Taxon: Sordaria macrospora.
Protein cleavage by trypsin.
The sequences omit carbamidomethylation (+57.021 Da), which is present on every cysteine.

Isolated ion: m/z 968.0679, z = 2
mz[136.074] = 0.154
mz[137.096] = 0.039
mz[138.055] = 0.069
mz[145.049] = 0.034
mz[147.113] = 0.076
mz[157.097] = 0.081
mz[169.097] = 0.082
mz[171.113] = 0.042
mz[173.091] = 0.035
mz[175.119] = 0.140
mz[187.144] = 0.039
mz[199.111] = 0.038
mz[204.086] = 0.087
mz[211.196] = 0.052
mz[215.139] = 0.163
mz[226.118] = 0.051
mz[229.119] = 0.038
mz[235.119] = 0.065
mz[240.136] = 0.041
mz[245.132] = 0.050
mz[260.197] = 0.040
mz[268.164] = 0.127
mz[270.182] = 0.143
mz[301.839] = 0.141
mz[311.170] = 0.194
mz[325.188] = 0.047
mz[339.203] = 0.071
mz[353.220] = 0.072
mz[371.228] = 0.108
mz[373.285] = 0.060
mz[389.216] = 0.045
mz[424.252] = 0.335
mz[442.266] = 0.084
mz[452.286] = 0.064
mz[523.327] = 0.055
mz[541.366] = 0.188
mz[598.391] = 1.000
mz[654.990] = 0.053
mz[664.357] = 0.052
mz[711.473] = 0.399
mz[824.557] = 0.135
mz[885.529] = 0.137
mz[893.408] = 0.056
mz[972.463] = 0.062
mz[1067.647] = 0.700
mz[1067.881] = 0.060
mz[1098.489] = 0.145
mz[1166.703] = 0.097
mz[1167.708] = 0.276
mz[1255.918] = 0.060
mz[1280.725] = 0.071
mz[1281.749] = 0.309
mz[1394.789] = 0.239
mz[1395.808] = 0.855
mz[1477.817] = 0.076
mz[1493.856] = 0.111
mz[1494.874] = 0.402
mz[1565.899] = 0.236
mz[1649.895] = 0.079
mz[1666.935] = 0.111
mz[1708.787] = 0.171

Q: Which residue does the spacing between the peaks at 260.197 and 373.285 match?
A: It works out to 113.088, which fits leucine or isoleucine (L/I) (residue mass 113.084).

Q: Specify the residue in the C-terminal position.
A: K (lysine).

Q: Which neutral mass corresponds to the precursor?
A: 1934.121 Da = 2 × (m/z − 1.00728).

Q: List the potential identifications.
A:
- GVLTAVNNVNEIIGPALIK: 0.99

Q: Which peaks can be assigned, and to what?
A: y6 = 598.39 | y10 = 1067.65 | y7 = 711.47 | b5-H2O = 424.25 | y5 = 541.37 | int(LT) = 215.14 | b3 = 270.18 | y8 = 824.56 | int(IGP) = 268.16 | y14 = 1493.86 | b4 = 371.23 | y11 = 1166.70 | b5 = 442.27 | int(PA) = 169.10 | b2 = 157.10 | y1 = 147.11 | b4-H2O = 353.22 | int(IGPA) = 339.20 | y3 = 373.29 | b6-H2O = 523.33 | int(GPA) = 226.12 | int(AV) = 171.11 | y2 = 260.20 | int(LT-CO) = 187.14 | int(TA) = 173.09

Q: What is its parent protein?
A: Enolase (SMACR_06842, A0A8S8ZMS1), residues 60 to 78.